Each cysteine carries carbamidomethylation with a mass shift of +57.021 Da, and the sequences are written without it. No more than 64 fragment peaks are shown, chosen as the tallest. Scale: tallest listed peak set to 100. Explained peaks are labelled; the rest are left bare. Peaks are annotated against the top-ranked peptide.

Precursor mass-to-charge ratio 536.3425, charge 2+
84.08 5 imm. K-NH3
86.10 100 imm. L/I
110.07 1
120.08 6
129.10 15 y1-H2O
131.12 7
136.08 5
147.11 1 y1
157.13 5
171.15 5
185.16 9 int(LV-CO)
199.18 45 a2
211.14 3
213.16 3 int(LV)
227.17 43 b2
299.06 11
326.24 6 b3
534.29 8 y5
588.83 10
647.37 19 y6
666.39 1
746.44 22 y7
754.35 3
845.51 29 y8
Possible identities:
- ILVVLTNTAK (90%)
- LLVVLTNTAK (5%)
I/L variants: identical fragment masses.
Mods: none
Precursor error: +0.5 ppm
Share of listed intensity explained: 84%
Bond coverage: 5 of 9
From protein: ThiJ/PfpI family protein (PP_3431, Q88HC9)
Protein positions: 5-14
Species: Pseudomonas putida
Observed mass: 1070.670 Da
Residues whose order the peaks leave open: T6-A9

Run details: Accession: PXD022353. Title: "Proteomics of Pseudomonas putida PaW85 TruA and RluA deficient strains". The sample was taken from Pseudomonas putida KT2440. Experimental condition: strain: PaW85 (KT2440 isogenic); material: whole cells; genotype: wild type; medium: M9 glucose + casamino acids; time: mid-log phase. The proteins underwent trypsin digestion. Measurements were performed with LTQ Orbitrap XL as the instrument.